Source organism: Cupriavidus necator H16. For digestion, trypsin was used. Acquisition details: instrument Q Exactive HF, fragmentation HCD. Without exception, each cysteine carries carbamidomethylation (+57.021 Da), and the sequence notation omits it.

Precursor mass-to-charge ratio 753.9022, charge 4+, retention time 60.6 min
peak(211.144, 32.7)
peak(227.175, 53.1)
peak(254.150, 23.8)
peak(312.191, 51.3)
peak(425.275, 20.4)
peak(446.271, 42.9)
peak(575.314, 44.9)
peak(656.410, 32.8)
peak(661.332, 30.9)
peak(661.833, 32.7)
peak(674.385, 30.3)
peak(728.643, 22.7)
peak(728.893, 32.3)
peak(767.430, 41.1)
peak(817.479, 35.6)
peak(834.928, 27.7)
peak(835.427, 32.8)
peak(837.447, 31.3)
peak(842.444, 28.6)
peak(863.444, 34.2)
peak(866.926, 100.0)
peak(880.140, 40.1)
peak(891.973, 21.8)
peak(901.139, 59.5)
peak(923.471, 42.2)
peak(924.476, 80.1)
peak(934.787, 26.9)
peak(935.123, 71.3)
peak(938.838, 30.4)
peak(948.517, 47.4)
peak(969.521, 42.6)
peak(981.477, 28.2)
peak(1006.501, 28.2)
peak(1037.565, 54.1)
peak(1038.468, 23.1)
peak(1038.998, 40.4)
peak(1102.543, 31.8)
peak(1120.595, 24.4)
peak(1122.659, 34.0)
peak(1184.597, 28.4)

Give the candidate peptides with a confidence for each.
{"TPILGTIIKDDLPWQHM[Oxidation]LSYVESAIR": "99%"}

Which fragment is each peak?
446.271 (y4), 575.314 (y5), 674.385 (y6), 837.447 (y7), 924.476 (y8), 1037.565 (y9), 1184.597 (y10), 661.332 (y11++), 866.926 (y14++), 923.471 (y15++), 1102.543 (y18++), 863.444 (y22+++), 901.139 (y23+++), 938.838 (y24+++), 728.643 (y25++++), 312.191 (b3), 425.275 (b4), 1120.595 (y10-CH4SO), 834.928 (y14-CH4SO++), 211.144 (int(PI)), 227.175 (int(IL)), 661.833 (y11++ 13C), 728.893 (y25++++ 13C), 835.427 (y14-CH4SO++ 13C)